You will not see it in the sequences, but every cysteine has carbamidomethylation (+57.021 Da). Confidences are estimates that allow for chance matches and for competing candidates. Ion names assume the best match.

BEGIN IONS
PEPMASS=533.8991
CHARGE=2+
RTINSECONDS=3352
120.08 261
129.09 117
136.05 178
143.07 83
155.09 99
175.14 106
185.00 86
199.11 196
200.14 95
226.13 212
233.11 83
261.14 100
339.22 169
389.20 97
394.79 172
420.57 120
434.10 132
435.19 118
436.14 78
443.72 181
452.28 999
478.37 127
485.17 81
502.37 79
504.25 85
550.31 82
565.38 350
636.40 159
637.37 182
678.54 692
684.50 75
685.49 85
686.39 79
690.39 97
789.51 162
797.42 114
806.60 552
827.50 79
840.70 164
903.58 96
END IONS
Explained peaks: none
Sequence: unknown
Observed mass: 1065.784 Da

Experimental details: The analysed material came from Homo sapiens. Recorded for this sample: strain: HEK293 Flp-In T-REx; material: whole cell lysate; medium: SILAC DMEM high glucose with 10% dialyzed FBS; time: 72 h after siRNA transfection; silac mix: TRABD siRNA versus non-targeting siRNA. The proteins underwent trypsin digestion. The peptide ions were fragmented by HCD; the mass spectrometer was Orbitrap Ascend. MS2 resolution: low (0.5 m/z tolerance).